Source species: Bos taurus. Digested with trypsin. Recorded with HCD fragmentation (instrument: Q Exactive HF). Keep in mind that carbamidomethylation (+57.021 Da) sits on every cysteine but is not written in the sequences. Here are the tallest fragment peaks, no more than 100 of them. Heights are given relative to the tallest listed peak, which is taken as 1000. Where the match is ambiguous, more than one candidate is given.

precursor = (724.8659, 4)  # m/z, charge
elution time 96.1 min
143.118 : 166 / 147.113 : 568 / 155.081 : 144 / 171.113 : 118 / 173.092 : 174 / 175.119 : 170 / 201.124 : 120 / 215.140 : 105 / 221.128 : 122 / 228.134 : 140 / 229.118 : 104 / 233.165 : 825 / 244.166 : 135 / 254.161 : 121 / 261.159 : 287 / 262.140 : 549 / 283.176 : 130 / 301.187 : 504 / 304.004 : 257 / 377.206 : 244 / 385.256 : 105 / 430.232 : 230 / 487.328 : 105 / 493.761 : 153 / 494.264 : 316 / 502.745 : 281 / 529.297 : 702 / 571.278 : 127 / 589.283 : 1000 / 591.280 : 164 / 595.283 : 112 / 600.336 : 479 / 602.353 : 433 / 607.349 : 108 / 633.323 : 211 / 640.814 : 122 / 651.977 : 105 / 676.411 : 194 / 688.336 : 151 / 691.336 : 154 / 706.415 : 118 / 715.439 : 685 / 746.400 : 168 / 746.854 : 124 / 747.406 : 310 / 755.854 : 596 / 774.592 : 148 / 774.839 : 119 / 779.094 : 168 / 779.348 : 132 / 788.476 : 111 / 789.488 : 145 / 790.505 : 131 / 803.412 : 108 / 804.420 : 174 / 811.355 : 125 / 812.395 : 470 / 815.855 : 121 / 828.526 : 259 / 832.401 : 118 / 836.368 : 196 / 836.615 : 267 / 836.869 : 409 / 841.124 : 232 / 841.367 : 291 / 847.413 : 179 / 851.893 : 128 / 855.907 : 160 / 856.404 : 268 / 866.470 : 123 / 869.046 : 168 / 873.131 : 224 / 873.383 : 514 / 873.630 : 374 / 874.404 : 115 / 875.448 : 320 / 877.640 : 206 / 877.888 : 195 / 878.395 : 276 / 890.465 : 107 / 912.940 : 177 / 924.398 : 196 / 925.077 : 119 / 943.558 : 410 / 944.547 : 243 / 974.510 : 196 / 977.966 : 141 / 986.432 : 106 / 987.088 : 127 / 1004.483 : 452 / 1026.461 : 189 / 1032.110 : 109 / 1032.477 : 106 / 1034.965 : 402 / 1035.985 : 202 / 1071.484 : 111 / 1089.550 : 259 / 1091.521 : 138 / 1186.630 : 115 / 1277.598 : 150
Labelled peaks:
y1 +K 147.11
y4 +QLV 487.33
y4^2+ 244.17
y5 +D 602.35
y6 +L 715.44
y7 +L 828.53
y8 +D 943.56
y10 +NE 1186.63
b2 +PR 254.16
b5 +PED 595.28
b10^2+ 591.28
b11^2+ +V 640.81
b12^2+ +T 691.34
b13^2+ +E 755.85
b14^2+ +L 812.40
b15^2+ +S 855.91
b16^2+ +N 912.94
b17^3+ +E 651.98
b18^2+ +D 1034.97
b19^2+ +L 1091.52
b13-H2O^2+ 746.85
b15-NH3^2+ 847.41
b18-NH3^2+ 1026.46
b15^2+ iso1 856.40
Sequence: PRPEDKDDLDVTELSNEDLLDQLVK
Reliability: confident
Competing matches: none close
Share of listed intensity explained: 27%
Bond coverage: 15 of 24
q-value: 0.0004
Organism: Bos taurus
Precursor neutral mass: 2895.434 Da
Order not fixed by the main ion series: P1-R2, P3-D5, K6-D10, Q22-V24